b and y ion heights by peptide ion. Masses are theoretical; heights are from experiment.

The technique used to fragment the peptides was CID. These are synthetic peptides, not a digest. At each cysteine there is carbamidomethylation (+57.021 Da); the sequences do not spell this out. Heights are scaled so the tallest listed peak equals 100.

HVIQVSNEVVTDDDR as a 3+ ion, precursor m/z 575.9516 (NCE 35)
175.119	1	y1
203.090	1	y3(2+)
237.135	1	b2
260.604	1	y4(2+)
289.176	2	b5(2+)
290.146	2	y2
311.127	3	y5(2+)
332.692	6	b6(2+)
350.219	3	b3
360.662	11	y6(2+)
405.173	4	y3
410.196	7	y7(2+)
454.235	48	b8(2+)
474.717	3	y8(2+)
478.277	8	b4
503.769	100	b9(2+)
520.200	19	y4
531.739	12	y9(2+)
553.304	78	b10(2+)
575.255	1	y10(2+)
577.346	1	b5
603.828	19	b11(2+)
621.247	50	y5
661.341	5	b12(2+)
664.378	7	b6
718.854	3	b13(2+)
720.316	84	y6
745.360	13	y13(2+)
776.368	6	b14(2+)
778.421	4	b7
819.384	17	y7
907.463	22	b8
948.427	3	y8
1006.532	11	b9
1062.470	2	y9
1105.600	1	b10
1149.502	1	y10
1376.629	1	y12

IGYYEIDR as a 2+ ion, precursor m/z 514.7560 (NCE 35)
171.113	9	b2
175.119	6	y1
266.640	1	y4(2+)
290.146	11	y2
334.176	23	b3
348.172	1	y5(2+)
403.230	28	y3
429.703	61	y6(2+)
458.214	3	y7(2+)
497.239	15	b4
532.273	63	y4
626.282	10	b5
695.336	100	y5
739.366	5	b6
854.393	7	b7
858.399	60	y6
915.421	63	y7

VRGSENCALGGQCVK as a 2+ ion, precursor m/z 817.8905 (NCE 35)
246.181	3	y2
256.177	3	b2
313.198	1	b3
381.202	1	y7(2+)
400.230	5	b4
402.177	1	b7(2+)
406.212	18	y3
437.695	1	b8(2+)
494.237	3	b9(2+)
522.748	3	b10(2+)
529.273	19	b5
534.270	3	y4
551.259	2	b11(2+)
591.292	17	y5
615.288	12	b12(2+)
618.279	2	y11(2+)
643.316	13	b6
648.313	67	y6
690.306	5	y13(2+)
695.304	11	b13(2+)
744.838	8	b14(2+)
761.397	25	y7
768.356	9	y14(2+)
803.346	14	b7
832.435	11	y8
874.384	35	b8
987.468	100	b9
992.465	10	y9
1044.489	35	b10
1101.511	21	b11
1106.508	22	y10
1229.569	39	b12
1235.551	3	y11
1322.583	2	y12
1379.604	16	y13
1389.600	16	b13
1488.668	28	b14

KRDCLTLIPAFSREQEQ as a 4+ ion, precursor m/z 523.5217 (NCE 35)
147.076	1	y1
187.425	1	b4(3+)
200.619	1	b3(2+)
225.120	1	b5(3+)
258.802	2	b6(3+)
276.119	5	y2
280.634	1	b4(2+)
285.203	1	b2
334.192	1	b8(3+)
337.176	1	b5(2+)
345.164	1	y5(2+)
366.543	5	b9(3+)
388.680	3	y6(2+)
390.222	4	b10(3+)
400.230	2	b3
404.178	3	y3
439.245	5	b11(3+)
444.242	5	b7(2+)
462.215	10	y7(2+)
468.255	8	b12(3+)
497.733	2	y8(2+)
500.784	42	b8(2+)
520.289	1	b13(3+)
533.220	2	y4
546.259	3	y9(2+)
549.310	1	b9(2+)
560.261	3	b4
563.303	13	b14(3+)
584.829	47	b10(2+)
602.801	2	y10(2+)
605.989	100	b15(3+)
649.004	72	b16(3+)
654.995	9	y16(3+)
658.363	15	b11(2+)
659.344	4	y11(2+)
673.345	2	b5
689.321	3	y5
701.879	3	b12(2+)
709.867	2	y12(2+)
766.409	1	y13(2+)
774.393	1	b6
776.353	6	y6
844.451	1	b14(2+)
846.425	1	y14(2+)
887.477	1	b7
908.480	1	b15(2+)
923.422	2	y7
994.459	1	y8
1000.561	2	b8
1097.614	1	b9
1168.651	1	b10

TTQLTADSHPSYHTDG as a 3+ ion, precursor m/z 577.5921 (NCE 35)
191.066	1	y2
203.103	13	b2
215.090	1	y4(2+)
292.114	2	y3
331.161	5	b3
340.138	1	y6(2+)
388.664	5	y7(2+)
429.173	1	y4
444.245	11	b4
457.194	3	y8(2+)
478.228	5	b9(2+)
500.710	33	y9(2+)
526.754	3	b10(2+)
545.293	17	b5
558.223	18	y10(2+)
570.270	1	b11(2+)
592.236	1	y5
593.742	17	y11(2+)
616.330	2	b6
644.265	95	y12(2+)
679.268	1	y6
700.807	60	y13(2+)
720.331	3	b13(2+)
731.357	5	b7
764.837	100	y14(2+)
770.855	5	b14(2+)
776.321	11	y7
815.361	5	y15(2+)
818.389	2	b8
828.368	1	b15(2+)
913.380	2	y8
955.448	1	b9
1000.412	1	y9
1052.501	1	b10
1115.439	1	y10
1186.476	1	y11
1287.524	1	y12
1400.608	1	y13

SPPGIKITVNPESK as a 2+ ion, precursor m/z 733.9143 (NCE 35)
234.145	8	y2
282.145	1	b3
339.166	4	b4
347.218	1	b7(2+)
363.187	1	y3
397.742	1	b8(2+)
444.245	1	y8(2+)
447.276	1	b9(2+)
452.250	17	b5
460.240	25	y4
504.298	1	b10(2+)
508.293	2	y9(2+)
552.824	2	b11(2+)
564.835	1	y10(2+)
574.283	14	y5
580.345	5	b6
593.346	3	y11(2+)
617.346	3	b12(2+)
641.872	100	y12(2+)
660.862	6	b13(2+)
673.352	12	y6
690.398	26	y13(2+)
693.429	12	b7
774.399	24	y7
794.477	6	b8
887.483	37	y8
893.545	13	b9
1007.588	32	b10
1015.578	38	y9
1104.641	1	b11
1128.662	3	y10
1185.684	44	y11
1233.684	22	b12
1282.737	43	y12
1320.716	6	b13
1379.789	1	y13

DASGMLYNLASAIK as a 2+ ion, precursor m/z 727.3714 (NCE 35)
260.197	6	y2
274.103	2	b3
331.125	10	b4
331.234	10	y3
418.266	64	y4
440.250	3	y8(2+)
462.165	20	b5
489.303	18	y5
562.313	3	y10(2+)
575.249	40	b6
590.823	4	y11(2+)
602.387	11	y6
634.339	25	y12(2+)
669.858	3	y13(2+)
716.430	42	y7
738.313	11	b7
852.356	4	b8
879.493	100	y8
965.440	11	b9
992.578	61	y9
1036.477	50	b10
1123.509	18	b11
1123.618	18	y10
1180.639	10	y11
1194.546	7	b12
1267.672	3	y12
1307.630	84	b13

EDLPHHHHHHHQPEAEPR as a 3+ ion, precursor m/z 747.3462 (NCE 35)
245.077	1	b2
272.172	45	y2
358.161	1	b3
401.214	1	y3
413.706	1	y7(2+)
455.214	1	b4
472.251	8	y4
482.236	7	y8(2+)
550.765	14	y9(2+)
570.758	1	b9(2+)
592.273	2	b5
601.294	1	y5
619.295	12	y10(2+)
639.287	5	b10(2+)
687.824	14	y11(2+)
698.347	39	y6
707.817	8	b11(2+)
729.331	6	b6
756.354	9	y12(2+)
771.846	15	b12(2+)
820.372	1	b13(2+)
824.883	18	y13(2+)
826.405	16	y7
866.390	4	b7
884.894	8	b14(2+)
893.413	6	y14(2+)
920.412	4	b15(2+)
941.939	7	y15(2+)
963.464	16	y8
984.933	100	b16(2+)
998.481	1	y16(2+)
1003.449	5	b8
1033.460	2	b17(2+)
1055.994	1	y17(2+)
1100.523	4	y9
1140.508	4	b9
1237.582	1	y10
1277.567	2	b10
1374.641	1	y11
1414.626	1	b11
1542.685	1	b12

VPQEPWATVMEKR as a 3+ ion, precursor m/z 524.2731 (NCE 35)
152.111	1	y2(2+)
175.119	6	y1
197.128	8	b2
282.152	6	y4(2+)
303.214	22	y2
325.187	4	b3
331.686	9	y5(2+)
382.210	19	y6(2+)
417.729	11	y7(2+)
432.257	66	y3
454.230	15	b4
510.768	12	y8(2+)
551.282	5	b5
559.295	55	y9(2+)
563.297	29	y4
623.816	30	y10(2+)
662.365	13	y5
687.845	100	y11(2+)
736.372	87	y12(2+)
737.362	28	b6
763.413	17	y6
808.399	9	b7
834.450	2	y7
909.446	6	b8
1008.515	4	b9
1020.530	1	y8
1117.582	6	y9
1139.555	1	b10
1246.625	1	y10
1268.598	1	b11

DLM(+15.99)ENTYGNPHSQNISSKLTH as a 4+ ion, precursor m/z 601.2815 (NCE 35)
224.794	1	y6(3+)
229.118	5	b2
257.124	1	y2
262.489	1	y7(3+)
293.171	1	y5(2+)
300.503	1	y8(3+)
336.687	2	y6(2+)
343.189	1	y9(3+)
370.208	1	y3
372.200	1	y10(3+)
376.154	29	b3
393.229	1	y7(2+)
417.886	4	y11(3+)
450.237	14	y12(3+)
450.251	14	y8(2+)
488.251	8	y13(3+)
498.303	1	y4
505.196	4	b4
507.259	22	y14(3+)
514.280	2	y9(2+)
561.613	31	y15(3+)
585.336	51	y5
595.296	7	y16(3+)
619.239	4	b5
626.326	4	y11(2+)
633.310	26	y17(3+)
672.367	12	y6
674.852	13	y12(2+)
676.324	34	y18(3+)
720.287	13	b6
725.336	100	y19(3+)
731.873	8	y13(2+)
749.683	2	b20(3+)
752.312	5	b13(2+)
760.384	34	y14(2+)
763.031	2	y20(3+)
785.452	1	y7
809.334	6	b14(2+)
841.916	12	y15(2+)
883.350	3	b7
892.440	7	y16(2+)
899.495	1	y8
909.392	1	b16(2+)
940.372	3	b8
949.461	4	y17(2+)
952.908	1	b17(2+)
1013.982	1	y18(2+)
1016.955	1	b18(2+)
1027.553	1	y9
1054.415	1	b9
1073.497	1	b19(2+)
1087.500	1	y19(2+)
1114.585	1	y10
1151.467	1	b10
1348.697	1	y12
1503.617	1	b13

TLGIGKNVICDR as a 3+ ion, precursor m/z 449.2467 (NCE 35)
175.119	1	y1
215.139	9	b2
225.592	1	y3(2+)
272.160	1	b3
282.134	1	y4(2+)
285.684	1	b6(2+)
290.146	1	y2
331.668	1	y5(2+)
342.706	1	b7(2+)
385.245	2	b4
388.690	1	y6(2+)
392.240	6	b8(2+)
450.177	1	y3
452.737	1	y7(2+)
481.248	7	y8(2+)
528.797	1	b10(2+)
537.790	3	y9(2+)
563.261	3	y4
566.301	100	y10(2+)
570.361	1	b6
586.311	1	b11(2+)
622.843	1	y11(2+)
662.329	1	y5
684.404	1	b7
776.372	1	y6
783.472	2	b8
896.556	1	b9
961.488	1	y8

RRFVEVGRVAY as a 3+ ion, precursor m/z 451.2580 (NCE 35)
157.108	1	b2(2+)
182.081	5	y1
230.643	1	b3(2+)
253.118	2	y2
280.177	1	b4(2+)
283.158	1	y5(2+)
313.210	1	b2
332.692	1	y6(2+)
344.698	10	b5(2+)
352.187	2	y3
394.232	3	b6(2+)
397.214	100	y7(2+)
422.743	2	b7(2+)
446.748	1	y8(2+)
460.278	1	b3
500.794	1	b8(2+)
508.288	1	y4
520.282	2	y9(2+)
550.328	1	b9(2+)
559.346	1	b4
565.309	14	y5
585.846	1	b10(2+)
598.333	1	y10(2+)
664.378	10	y6
688.389	1	b5
787.457	1	b6
793.420	2	y7
844.479	1	b7
892.489	1	y8
1039.557	1	y9